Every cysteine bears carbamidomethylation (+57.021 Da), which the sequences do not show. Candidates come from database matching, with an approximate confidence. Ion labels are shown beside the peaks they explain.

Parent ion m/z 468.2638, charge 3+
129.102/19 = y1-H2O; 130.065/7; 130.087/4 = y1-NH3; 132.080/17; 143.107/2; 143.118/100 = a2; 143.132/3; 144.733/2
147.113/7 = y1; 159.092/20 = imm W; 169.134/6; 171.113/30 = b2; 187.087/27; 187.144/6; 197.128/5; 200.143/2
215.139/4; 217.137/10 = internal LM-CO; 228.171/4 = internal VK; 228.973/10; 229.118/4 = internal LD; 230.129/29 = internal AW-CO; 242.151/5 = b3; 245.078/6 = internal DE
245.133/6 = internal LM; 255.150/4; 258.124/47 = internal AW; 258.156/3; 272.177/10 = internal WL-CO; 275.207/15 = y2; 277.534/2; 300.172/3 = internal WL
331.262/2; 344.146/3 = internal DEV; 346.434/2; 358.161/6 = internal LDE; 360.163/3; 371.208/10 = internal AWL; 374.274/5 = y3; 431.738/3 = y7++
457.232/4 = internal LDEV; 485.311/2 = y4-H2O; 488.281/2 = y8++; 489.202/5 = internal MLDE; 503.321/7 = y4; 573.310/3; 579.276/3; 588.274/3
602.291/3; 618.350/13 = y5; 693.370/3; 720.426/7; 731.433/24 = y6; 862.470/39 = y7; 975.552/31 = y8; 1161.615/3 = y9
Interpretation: AVAWLMLDEVKK (99%)
Calculated monoisotopic mass: 1401.7690 Da | Precursor error: +0.4 ppm | Matched intensity: 79% | Bond coverage: 10 of 11 | Order not shown by the fragments: A1-V2

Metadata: Proteins were proteolysed with trypsin. Spectra were acquired by HCD fragmentation; the instrument was Orbitrap Exploris 480.